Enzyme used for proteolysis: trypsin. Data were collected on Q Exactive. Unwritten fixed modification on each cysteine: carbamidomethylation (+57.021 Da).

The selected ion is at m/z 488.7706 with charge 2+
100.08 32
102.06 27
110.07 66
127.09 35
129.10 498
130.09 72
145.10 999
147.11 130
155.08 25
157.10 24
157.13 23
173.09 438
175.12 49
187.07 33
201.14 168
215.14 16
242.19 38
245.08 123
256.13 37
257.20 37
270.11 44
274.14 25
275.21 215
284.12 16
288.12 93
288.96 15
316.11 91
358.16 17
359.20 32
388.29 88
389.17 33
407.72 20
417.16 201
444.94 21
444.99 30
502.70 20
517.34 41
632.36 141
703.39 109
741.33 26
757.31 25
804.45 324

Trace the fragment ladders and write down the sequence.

Precursor: m/z 488.7706; charge: 2+; neutral mass: 975.527 Da.

We read the y series from the C-terminus, starting from water plus a proton (19.018):
y1 147.11: +128.09 = K
y2 275.21: +128.10 = K
y3 388.29: +113.08 = L/I
y4 517.34: +129.05 = E
y5 632.36: +115.02 = D
y6 703.39: +71.03 = A
y7 804.45: +101.06 = T
Mass difference, last y ion to MH+: 172.08 = a gap that could be A + T

b series from the N-terminal end, starting value H+ (1.007):
b2 173.09: +172.08 = a gap that could be A + T
b3 274.14: +101.05 = T

These singly charged ions give only part of the sequence: [172.08]TADELKK. L stands for leucine or isoleucine, which have the same mass.

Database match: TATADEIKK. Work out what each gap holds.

TA weighs 172.085, for the gap of 172.08.
Calculated mass 975.524 Da; observed 975.527 Da.

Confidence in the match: 0.99
Identified fragments:
m/z 102.06: imm. E
m/z 129.10: y1-H2O+
m/z 130.09: y1-NH3+
m/z 145.10: a2+
m/z 147.11: y1+
m/z 155.08: b2-H2O+
m/z 173.09: b2+
m/z 187.07: int. AD
m/z 242.19: int. IK
m/z 245.08: int. DE
m/z 256.13: b3-H2O+
m/z 257.20: y2-H2O+
m/z 270.11: int. TAD-H2O
m/z 274.14: b3+
m/z 275.21: y2+
m/z 288.12: int. TAD
m/z 316.11: int. ADE
m/z 358.16: int. DEI
m/z 388.29: y3+
m/z 417.16: int. TADE
m/z 517.34: y4+
m/z 632.36: y5+
m/z 703.39: y6+
m/z 804.45: y7+